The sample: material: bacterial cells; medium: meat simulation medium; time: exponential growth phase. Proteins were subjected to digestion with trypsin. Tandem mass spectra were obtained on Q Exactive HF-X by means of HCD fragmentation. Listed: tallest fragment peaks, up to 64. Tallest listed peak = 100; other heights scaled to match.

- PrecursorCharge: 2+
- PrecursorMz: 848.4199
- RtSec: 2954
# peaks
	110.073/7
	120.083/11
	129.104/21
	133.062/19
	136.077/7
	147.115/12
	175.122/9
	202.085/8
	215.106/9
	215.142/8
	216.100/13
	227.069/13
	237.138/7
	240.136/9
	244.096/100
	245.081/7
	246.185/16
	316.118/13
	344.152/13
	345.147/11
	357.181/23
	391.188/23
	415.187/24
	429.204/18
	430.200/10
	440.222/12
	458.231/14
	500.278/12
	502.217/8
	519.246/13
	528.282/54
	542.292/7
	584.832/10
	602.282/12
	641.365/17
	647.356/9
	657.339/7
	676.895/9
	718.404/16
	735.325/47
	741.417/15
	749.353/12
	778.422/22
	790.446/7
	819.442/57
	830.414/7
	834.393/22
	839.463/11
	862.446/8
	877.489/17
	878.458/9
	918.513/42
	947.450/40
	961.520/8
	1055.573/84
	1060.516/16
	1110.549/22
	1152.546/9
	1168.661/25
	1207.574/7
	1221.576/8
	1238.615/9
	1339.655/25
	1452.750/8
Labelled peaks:
  391.188 y_3 +KED
  519.246 y_4 +Q
  735.325 y_6 +SE
  834.393 y_7 +V
  1110.549 y_9 +YL
  1238.615 y_10 +Q
  1339.655 y_11 +T
  1452.750 y_12 +L
  244.096 b_2 +DQ
  357.181 b_3 +L
  458.231 b_4 +T
  749.353 b_6 +QY
  862.446 b_7 +L
  961.520 b_8 +V
  245.081 y_2-H2O
  502.217 y_4-NH3
  1221.576 y_10-NH3
  227.069 b_2-NH3
  440.222 b_4-H2O
  216.100 a_2
  345.147 int. SEQ
  136.077 imm(Y)
Matches:
1. DQLTQYLVSEQKED (almost certain)
Mods: none | Elemental formula: C72H114N18O29 | Calculated monoisotopic mass: 1694.7999 Da | Explained intensity: 36% | Cleavages seen: 9 of 13 | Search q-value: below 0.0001 | Protein match: 2-dehydro-3-deoxygluconate kinase (C122C_1986, A0A9Q3SX53) | Position in protein: 307-320
Probably mixed in: VDEALIHVTASALSNR/2 at m/z 848.46, with y_1 175.122, b_2 215.106, b_3 344.152, b_4 415.187, y_6 647.356, b_7 778.422, y_8 819.442, b_8 877.489, y_9 918.513, y_10 1055.573, y_11 1168.661